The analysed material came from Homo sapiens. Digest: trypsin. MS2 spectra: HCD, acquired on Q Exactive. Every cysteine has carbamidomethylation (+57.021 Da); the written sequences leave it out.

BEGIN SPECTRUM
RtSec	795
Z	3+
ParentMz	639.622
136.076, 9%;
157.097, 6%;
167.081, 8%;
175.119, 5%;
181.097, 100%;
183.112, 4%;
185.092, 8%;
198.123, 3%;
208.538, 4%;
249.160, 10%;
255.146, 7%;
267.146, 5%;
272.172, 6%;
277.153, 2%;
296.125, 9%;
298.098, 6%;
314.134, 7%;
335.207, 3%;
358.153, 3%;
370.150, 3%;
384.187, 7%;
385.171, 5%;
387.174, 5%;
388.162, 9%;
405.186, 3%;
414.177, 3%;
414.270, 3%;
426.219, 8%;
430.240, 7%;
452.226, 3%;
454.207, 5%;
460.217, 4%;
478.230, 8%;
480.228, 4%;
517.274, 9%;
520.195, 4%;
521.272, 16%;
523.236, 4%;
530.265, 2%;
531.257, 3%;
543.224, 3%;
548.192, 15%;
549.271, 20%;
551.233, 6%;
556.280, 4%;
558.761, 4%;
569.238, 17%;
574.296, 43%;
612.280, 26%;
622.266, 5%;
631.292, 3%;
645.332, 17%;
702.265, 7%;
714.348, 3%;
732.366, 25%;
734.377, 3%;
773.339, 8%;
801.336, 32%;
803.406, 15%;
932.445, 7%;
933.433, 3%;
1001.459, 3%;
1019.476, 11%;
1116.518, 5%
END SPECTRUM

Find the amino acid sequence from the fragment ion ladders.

The precursor at m/z 639.622 with charge 3+ has a neutral mass of 1915.844 Da.

The y series goes from the C-terminus, and its starting value is water plus a proton (19.018):
y1 175.119: +156.101 = R
y2 272.172: +97.053 = P
y4 430.240: +158.068 = a gap that may be A + S, or G + T (this step gives no order)
y5 517.274: +87.034 = S
y6 574.296: +57.022 = G
y7 645.332: +71.036 = A
y8 732.366: +87.034 = S
y9 803.406: +71.040 = A
y10 932.445: +129.039 = E
y11 1019.476: +87.031 = S
y12 1116.518: +97.042 = P
Going from the last y ion to the whole peptide (MH+): 800.33 = an unread stretch

b ladder, starting at 1.007 for a proton, read from the N-terminus:
b(n) 388.162: +387.155 = an unread stretch
b(n) 548.192: +160.030 = C(+57.02)
b(n) 702.265: +154.073 = a gap that may be G + P (this step gives no order)
b(n) 801.336: +99.071 = V

The steps fix {387.155}C{154.073}VPSEASAGS{158.068}PR, where a mass stands for residues that they leave open.

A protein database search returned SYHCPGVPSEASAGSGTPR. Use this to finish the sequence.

387.155: SYH, 387.154 by calculation
154.073: PG, 154.074 by calculation
158.068: GT, 158.069 by calculation
Peptide mass: 1915.848 Da (calculated).

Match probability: 0.99
What each peak is: 574.296 (y6), 801.336 (b7), 732.366 (y8), 645.332 (y7), 803.406 (y9), 548.192 (b4), 1019.476 (y11), 296.125 (PSE-18 internal), 517.274 (y5), 136.076 (Y immonium), 388.162 (b3), 773.339 (a7), 185.092 (PS internal), 167.081 (PS-18 internal), 255.146 (y2-17), 314.134 (PSE internal), 702.265 (b6), 932.445 (y10), 430.240 (y4), 298.098 (HC internal), 272.172 (y2), 157.097 (GV internal), 1116.518 (y12), 175.119 (y1), 385.171 (PSEA internal), 520.195 (a4), 556.280 (y6-18), 714.348 (y8-18), 1001.459 (y11-18), 370.150 (b3-18)